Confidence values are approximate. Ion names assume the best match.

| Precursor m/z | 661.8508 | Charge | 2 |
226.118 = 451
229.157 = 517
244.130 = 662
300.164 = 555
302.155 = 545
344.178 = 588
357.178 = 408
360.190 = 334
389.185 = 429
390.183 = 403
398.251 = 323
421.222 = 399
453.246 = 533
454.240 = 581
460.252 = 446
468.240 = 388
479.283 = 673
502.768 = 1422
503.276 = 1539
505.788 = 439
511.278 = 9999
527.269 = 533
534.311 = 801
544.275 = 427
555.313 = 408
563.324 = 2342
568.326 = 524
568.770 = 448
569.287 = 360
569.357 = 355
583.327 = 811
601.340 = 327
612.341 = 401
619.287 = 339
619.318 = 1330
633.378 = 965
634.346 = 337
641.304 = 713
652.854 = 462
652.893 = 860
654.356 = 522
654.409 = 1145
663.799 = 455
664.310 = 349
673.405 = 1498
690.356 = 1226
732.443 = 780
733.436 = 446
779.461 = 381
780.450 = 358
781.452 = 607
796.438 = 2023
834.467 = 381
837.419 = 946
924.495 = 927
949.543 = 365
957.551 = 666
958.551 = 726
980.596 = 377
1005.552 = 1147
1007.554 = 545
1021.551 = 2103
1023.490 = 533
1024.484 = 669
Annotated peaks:
mz,ion
421.22,y3 +M[+15.9949]VR
534.31,y4 +L
633.38,y5 +V
796.44,y6 +Y
924.50,y7 +Q
1021.55,y8 +P
511.28,y8++
302.16,b3 +MGI
527.27,b5 +PQ
732.44,y6-CH4SO
454.24,y7-NH3++
957.55,y8-CH4SO
479.28,y8-CH4SO++
502.77,y8-NH3++
652.85,precursor-H2O++
389.19,PQY internal
958.55,y8-CH4SO isotope
Peptide: MGIPQYVLM[+15.9949]VR
Match confidence: 0.99
Precursor error: -1.2 ppm
Matched intensity: 45%
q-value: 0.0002

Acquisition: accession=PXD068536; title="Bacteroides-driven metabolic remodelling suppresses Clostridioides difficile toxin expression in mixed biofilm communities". Taxon: Phocaeicola dorei CL02T00C15. Recorded for this sample: strain: CL02T00C15; medium: SAB+ broth. Digestion of the proteins employed trypsin. Instrument for these spectra: timsTOF Pro.